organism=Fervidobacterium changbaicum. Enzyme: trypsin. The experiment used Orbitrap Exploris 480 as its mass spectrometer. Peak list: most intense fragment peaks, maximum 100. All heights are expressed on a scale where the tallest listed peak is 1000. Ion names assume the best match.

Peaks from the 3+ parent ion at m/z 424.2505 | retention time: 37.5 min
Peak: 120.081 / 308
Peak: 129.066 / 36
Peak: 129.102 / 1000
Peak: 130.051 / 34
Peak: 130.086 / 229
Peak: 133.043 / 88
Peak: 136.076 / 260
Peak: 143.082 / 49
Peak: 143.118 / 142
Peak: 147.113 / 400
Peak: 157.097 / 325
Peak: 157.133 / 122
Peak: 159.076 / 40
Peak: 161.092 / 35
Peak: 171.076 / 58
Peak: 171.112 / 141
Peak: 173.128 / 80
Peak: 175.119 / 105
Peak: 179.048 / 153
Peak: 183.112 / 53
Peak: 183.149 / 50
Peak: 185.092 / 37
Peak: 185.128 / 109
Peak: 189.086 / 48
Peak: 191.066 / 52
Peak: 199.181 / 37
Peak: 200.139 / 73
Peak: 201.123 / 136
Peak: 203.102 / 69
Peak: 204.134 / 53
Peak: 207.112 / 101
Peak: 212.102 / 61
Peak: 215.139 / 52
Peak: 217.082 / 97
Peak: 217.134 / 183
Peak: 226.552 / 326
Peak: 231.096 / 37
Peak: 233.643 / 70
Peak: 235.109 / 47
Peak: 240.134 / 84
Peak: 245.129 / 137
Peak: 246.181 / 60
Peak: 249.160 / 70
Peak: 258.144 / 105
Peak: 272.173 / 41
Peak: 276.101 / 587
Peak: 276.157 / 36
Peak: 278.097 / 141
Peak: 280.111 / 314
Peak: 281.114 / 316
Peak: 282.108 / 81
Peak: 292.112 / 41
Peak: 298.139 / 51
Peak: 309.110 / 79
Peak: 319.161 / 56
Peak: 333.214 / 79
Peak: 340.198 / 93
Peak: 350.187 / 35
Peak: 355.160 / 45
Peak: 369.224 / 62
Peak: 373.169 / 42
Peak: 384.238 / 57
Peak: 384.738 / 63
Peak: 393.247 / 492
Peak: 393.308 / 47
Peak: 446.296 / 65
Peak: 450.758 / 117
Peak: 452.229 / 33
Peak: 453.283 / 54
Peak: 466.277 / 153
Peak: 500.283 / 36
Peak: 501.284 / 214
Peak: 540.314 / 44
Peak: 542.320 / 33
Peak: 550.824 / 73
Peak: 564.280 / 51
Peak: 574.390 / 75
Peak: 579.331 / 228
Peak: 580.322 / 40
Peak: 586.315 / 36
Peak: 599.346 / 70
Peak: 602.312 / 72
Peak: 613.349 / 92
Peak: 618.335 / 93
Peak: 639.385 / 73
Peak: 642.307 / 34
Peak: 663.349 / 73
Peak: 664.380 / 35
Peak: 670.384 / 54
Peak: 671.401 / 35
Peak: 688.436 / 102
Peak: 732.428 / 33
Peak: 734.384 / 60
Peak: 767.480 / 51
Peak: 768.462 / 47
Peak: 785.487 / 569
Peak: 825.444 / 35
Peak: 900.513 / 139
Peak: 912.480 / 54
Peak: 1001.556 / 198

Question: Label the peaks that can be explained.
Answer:
147.113 → y(1) +K
246.181 → y(2) +V
333.214 → y(3) +S
446.296 → y(4) +L
574.390 → y(5) +K
688.436 → y(6) +N
785.487 → y(7) +P
393.247 → y(7)++
900.513 → y(8) +D
450.758 → y(8)++
1001.556 → y(9) +T
501.284 → y(9)++
550.824 → y(10)++ +V
579.331 → y(11)++ +G
171.112 → b(2) +LG
825.444 → b(8)
129.102 → y(1)-H2O
130.086 → y(1)-NH3
215.139 → y(4)-NH3++
671.401 → y(6)-NH3
767.480 → y(7)-H2O
768.462 → y(7)-NH3
384.238 → y(7)-H2O++
384.738 → y(7)-NH3++
143.118 → a(2)
240.134 → int(GVT-H2O)
258.144 → int(GVT)
340.198 → int(PNK)
373.169 → int(GVTD)
453.283 → int(PNKL)
540.314 → int(PNKLS)
639.385 → int(PNKLSV)

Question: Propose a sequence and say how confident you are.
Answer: LGVTDPNKLSVK (99%)

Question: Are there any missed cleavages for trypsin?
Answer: Missed after K8; count 1.

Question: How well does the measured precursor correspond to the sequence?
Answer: Referenced to the computed m/z of 424.2504, the error is +0.3 ppm.

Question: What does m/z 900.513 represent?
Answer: The peak at m/z 900.513 belongs to y(8), i.e. the last 8 residues (DPNKLSVK), charge 1+.

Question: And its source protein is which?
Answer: Carbohydrate family 9 binding domain-like (CBS1_04810, A0ABX5QRU5), residues 167 to 178.